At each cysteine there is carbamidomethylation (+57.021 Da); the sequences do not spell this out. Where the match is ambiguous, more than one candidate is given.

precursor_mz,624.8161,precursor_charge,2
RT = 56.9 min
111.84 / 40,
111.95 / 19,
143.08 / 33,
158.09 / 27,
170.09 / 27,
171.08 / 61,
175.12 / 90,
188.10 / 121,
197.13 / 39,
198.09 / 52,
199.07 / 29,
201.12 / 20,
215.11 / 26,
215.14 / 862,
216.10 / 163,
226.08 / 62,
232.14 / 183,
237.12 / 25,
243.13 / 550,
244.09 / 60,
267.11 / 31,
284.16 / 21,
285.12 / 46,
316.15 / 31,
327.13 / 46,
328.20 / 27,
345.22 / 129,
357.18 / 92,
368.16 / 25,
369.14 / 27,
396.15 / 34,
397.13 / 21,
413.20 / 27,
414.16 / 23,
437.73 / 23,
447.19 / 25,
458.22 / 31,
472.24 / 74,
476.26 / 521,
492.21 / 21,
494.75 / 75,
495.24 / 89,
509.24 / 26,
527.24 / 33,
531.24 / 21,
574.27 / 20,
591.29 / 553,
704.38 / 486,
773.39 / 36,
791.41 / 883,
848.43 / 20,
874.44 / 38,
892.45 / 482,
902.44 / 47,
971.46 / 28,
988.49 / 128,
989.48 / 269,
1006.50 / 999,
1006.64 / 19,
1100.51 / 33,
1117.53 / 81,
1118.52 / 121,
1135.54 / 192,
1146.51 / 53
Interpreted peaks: 158.09 [y1-NH3], 175.12 [y1], 188.10 [NT-CO internal], 198.09 [NT-H2O internal], 201.12 [SL internal], 215.11 [y2-NH3], 215.14 [a2], 216.10 [NT internal], 226.08 [EN-H2O internal], 232.14 [y2], 243.13 [b2], 244.09 [EN internal], 316.15 [SLD internal], 328.20 [y3-NH3], 345.22 [y3], 357.18 [b3], 437.73 [y8-H2O²⁺], 447.19 [SLDM internal], 458.22 [b4], 476.26 [y4], 494.75 [y9-H2O²⁺], 495.24 [y9-NH3²⁺], 527.24 [b5-H2O], 574.27 [y5-NH3], 591.29 [y5], 704.38 [y6], 773.39 [y7-H2O], 791.41 [y7], 874.44 [y8-H2O], 892.45 [y8], 988.49 [y9-H2O], 989.48 [y9-NH3], 1006.50 [y9], 1117.53 [y10-H2O], 1118.52 [y10-NH3], 1135.54 [y10]
Best hit: LENTSLDMLGR 0.99
Chemical formula: C51H89N15O19S; Precursor mass error: -0.3 ppm; Explained intensity: 89%; Backbone bonds with an ion: 10 of 10; Species: Dehalobacter restrictus; Residues the ladder does not order: none

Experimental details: organism=Dehalobacter restrictus. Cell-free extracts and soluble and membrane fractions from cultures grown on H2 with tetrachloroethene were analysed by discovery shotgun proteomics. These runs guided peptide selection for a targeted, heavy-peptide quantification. The digesting enzyme was trypsin. The fragmentation method was HCD, and the measurements were made on Orbitrap Exploris 480.